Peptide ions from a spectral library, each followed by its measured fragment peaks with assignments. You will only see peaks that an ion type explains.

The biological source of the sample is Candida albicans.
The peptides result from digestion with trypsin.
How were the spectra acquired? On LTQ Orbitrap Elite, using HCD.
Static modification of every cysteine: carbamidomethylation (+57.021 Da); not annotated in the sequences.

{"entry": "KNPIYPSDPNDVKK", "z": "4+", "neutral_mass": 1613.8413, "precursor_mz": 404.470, "peaks": [[129.103, 34, "y1-H2O"], [130.087, 11, "y1-NH3"], [136.077, 100, "Y immonium"], [147.114, 17, "y1"], [157.098, 7, "int. PS-CO"], [185.093, 5, "int. PS"], [212.104, 6, "int. NP"], [226.120, 8, "b2-NH3"], [243.149, 6, "b2"], [275.209, 6, "y2"], [282.110, 5, "int. PSD-H2O"], [300.121, 9, "int. PSD"], [323.173, 5, "b3-NH3"], [325.189, 7, "int. NPI"], [327.132, 13, "int. DPN"], [340.199, 6, "b3"], [350.705, 8, "y6²⁺"], [374.278, 4, "y3"], [425.290, 4, "a4"], [436.258, 10, "b4-NH3"], [453.285, 17, "b4"], [500.262, 5, "y9²⁺"], [700.402, 17, "y6"], [902.461, 6, "y8"]]}
P(correct): 99%

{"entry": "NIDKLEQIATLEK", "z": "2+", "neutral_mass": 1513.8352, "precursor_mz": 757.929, "peaks": [[129.103, 100, "y1-H2O"], [130.087, 40, "y1-NH3"], [147.114, 73, "y1"], [200.141, 98, "a2"], [228.135, 36, "b2"], [258.146, 34, "y2-H2O"], [276.157, 28, "y2"], [371.233, 26, "y3-H2O"], [389.242, 23, "y3"], [931.515, 29, "y8"], [1044.605, 28, "y9"], [1287.725, 22, "y11"]]}
P(correct): 99%

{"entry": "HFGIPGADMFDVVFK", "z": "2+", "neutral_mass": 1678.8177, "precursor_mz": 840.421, "peaks": [[104.054, 8, "M immonium"], [110.072, 100, "H immonium"], [120.082, 49, "F immonium"], [129.103, 31, "y1-H2O"], [130.087, 15, "y1-NH3"], [147.114, 31, "y1"], [226.120, 9, "int. PGA"], [257.141, 49, "a2"], [285.136, 80, "b2"], [294.183, 34, "y2"], [324.148, 35, "b3-H2O"], [341.147, 18, "int. PGAD"], [342.158, 48, "b3"], [393.253, 10, "y3"], [427.248, 41, "a4"], [455.243, 53, "b4"], [472.188, 7, "int. PGADM"], [492.321, 8, "y4"], [613.303, 7, "y11²⁺"], [619.262, 6, "int. PGADMF"], [795.389, 9, "b8"], [926.420, 6, "b9"], [1188.520, 16, "b11"], [1225.600, 46, "y11"], [1287.584, 9, "b12"], [1395.707, 9, "y13"]]}
P(correct): 99%